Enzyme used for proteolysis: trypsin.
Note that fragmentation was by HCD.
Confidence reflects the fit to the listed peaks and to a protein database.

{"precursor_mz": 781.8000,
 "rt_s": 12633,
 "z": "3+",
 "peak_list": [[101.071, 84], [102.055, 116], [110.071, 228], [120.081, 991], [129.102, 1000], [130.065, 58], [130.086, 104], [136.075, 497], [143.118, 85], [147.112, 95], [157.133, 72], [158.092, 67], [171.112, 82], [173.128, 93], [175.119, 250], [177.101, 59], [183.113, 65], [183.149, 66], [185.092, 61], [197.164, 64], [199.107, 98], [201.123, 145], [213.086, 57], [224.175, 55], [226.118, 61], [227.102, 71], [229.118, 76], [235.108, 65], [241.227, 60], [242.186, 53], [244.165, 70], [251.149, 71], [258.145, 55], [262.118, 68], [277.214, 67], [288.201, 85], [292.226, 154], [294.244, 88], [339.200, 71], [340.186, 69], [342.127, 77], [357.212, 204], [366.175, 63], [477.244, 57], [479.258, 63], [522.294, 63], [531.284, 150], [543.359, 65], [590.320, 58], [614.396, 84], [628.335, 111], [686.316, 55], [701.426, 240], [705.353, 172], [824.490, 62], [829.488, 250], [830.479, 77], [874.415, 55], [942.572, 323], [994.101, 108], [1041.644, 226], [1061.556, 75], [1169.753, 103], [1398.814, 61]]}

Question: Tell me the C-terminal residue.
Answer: The residue is arginine (R).

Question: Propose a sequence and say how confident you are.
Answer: KLDPELHLDIKVLQSALAAIR, 0.99

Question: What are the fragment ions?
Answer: 175.119 = y1 | 288.201 = y2 | 543.359 = y5 | 614.396 = y6 | 701.426 = y7 | 829.488 = y8 | 942.572 = y9 | 1041.644 = y10 | 824.490 = y15(2+) | 242.186 = b2 | 357.212 = b3 | 1061.556 = b9 | 531.284 = b9(2+) | 158.092 = y1-NH3 | 224.175 = b2-H2O | 339.200 = b3-H2O | 340.186 = b3-NH3 | 342.127 = int DPE | 366.175 = int HLD | 477.244 = int PELH | 479.258 = int LHLD | 705.353 = int PELHLD | 101.071 = imm(Q) | 102.055 = imm(E) | 110.071 = imm(H)

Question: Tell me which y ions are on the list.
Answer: y1, y2, y5, y6, y7, y8, y9, y10 and y15.

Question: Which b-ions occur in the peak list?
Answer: b2, b3 and b9.

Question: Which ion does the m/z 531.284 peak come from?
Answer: The peak at m/z 531.284 is the ion b9(2+), which here means the first 9 residues (KLDPELHLD), charge 2+.